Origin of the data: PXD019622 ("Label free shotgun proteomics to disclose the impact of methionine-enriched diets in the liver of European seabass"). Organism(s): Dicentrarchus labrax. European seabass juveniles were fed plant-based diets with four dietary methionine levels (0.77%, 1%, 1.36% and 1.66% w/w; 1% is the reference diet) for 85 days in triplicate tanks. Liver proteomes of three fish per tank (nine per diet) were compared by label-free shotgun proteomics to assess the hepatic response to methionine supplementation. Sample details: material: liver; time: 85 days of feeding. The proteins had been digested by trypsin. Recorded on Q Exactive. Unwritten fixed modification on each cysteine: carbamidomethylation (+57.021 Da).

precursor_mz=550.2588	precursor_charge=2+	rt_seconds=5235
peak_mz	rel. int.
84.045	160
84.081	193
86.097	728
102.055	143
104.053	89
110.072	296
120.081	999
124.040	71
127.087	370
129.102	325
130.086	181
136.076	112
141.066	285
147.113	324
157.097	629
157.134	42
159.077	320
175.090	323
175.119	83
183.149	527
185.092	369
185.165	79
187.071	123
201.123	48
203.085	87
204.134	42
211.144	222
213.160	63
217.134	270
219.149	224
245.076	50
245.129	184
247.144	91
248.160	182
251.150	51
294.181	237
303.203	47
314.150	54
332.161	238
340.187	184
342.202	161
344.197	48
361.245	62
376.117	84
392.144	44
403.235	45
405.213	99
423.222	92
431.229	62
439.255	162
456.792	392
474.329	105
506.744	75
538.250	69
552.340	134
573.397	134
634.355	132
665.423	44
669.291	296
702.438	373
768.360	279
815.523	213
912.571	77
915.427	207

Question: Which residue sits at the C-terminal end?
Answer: Lysine, K.

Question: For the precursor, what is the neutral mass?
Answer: 1098.503 Da, the result of (m/z minus 1.00728) times 2.

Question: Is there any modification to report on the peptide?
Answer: No, none to report.

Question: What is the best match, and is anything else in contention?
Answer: SPFVMDEFK
How sure: confident, 99%

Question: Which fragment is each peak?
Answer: 147.113 (y1 +K), 294.181 (y2 +F), 423.222 (y3 +E), 538.250 (y4 +D), 669.291 (y5 +M), 768.360 (y6 +V), 915.427 (y7 +F), 506.744 (y8^2 +P), 185.092 (b2 +SP), 332.161 (b3 +F), 431.229 (b4 +V), 129.102 (y1-H2O), 130.086 (y1-NH3), 405.213 (y3-H2O), 314.150 (b3-H2O), 157.097 (a2), 403.235 (a4), 344.197 (int. PFV), 376.117 (int. MDE), 392.144 (int. DEF), 84.045 (immonium E-H2O), 84.081 (immonium K-NH3), 102.055 (immonium E), 104.053 (immonium M), 120.081 (immonium F)

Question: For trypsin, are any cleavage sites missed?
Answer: None were missed.

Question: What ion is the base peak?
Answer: m/z 120.081 is immonium F: the immonium ion of phenylalanine.

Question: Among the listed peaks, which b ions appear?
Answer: b2, b3 and b4.